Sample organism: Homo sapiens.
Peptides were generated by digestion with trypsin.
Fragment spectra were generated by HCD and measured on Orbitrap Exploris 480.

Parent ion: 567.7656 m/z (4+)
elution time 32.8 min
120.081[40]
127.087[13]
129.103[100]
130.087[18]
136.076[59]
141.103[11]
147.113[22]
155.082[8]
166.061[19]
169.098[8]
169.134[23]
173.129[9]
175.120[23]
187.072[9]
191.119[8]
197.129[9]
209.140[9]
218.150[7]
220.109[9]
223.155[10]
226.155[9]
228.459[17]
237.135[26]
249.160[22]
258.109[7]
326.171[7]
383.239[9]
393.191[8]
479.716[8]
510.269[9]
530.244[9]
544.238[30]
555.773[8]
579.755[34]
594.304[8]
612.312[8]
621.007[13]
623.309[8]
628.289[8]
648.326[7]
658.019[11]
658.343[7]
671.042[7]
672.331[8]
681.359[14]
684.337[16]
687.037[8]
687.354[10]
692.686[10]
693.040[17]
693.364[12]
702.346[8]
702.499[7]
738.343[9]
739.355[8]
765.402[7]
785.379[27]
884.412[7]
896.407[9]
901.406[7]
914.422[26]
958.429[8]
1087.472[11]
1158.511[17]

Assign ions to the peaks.
147.113: y1
383.239: y3
684.337: y6
785.379: y7
393.191: y7^2
914.422: y8
555.773: y10^2
623.309: b5
738.343: b6
901.406: b7
958.429: b8
479.716: b8^2
1087.472: b9
544.238: b9^2
1158.511: b10
579.755: b10^2
628.289: b11^2
129.103: y1-18
130.087: y1-17
896.407: y8-18
258.109: int GEA
326.171: int PVE
136.076: immonium Y

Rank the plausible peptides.
KEHLDDYGEAPVETDGEHVK
Conf.: 99%

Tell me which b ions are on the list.
b5, b6, b7, b8, b9, b10 and b11.

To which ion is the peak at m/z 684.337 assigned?
m/z 684.337 is due to y6, that is, the last 6 residues (DGEHVK), charge 1+.

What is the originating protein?
Ski-like protein (SKIL, P12757), residues 51 to 70.

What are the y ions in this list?
y1, y3, y6, y7, y8 and y10.